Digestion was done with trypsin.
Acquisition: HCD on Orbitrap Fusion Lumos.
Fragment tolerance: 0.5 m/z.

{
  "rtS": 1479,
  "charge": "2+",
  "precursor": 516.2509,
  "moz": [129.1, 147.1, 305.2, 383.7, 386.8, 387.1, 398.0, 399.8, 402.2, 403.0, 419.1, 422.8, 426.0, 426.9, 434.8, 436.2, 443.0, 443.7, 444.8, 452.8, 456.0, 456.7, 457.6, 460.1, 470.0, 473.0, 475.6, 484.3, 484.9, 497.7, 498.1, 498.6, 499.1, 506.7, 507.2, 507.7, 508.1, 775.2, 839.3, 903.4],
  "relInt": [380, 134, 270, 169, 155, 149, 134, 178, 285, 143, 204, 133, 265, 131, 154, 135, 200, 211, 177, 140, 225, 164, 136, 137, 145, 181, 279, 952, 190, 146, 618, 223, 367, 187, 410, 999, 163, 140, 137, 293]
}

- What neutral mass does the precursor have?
  Computed: 1030.487 Da. Method: (m/z − 1.00728) × 2.

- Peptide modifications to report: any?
  Yes (oxidation on M4).

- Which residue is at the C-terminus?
  Lysine [K].

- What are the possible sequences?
  KQDM[+15.9949]HAASK, probability 0.99

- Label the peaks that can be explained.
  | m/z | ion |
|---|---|
| 129.1 | y1-18 |
| 147.1 | y1 |
| 305.2 | y3 |
| 399.8 | b7^2+ |
| 507.7 | prec-18^2+ |
| 775.2 | y7 |
| 903.4 | y8 |

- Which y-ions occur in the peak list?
  y1, y3, y7 and y8.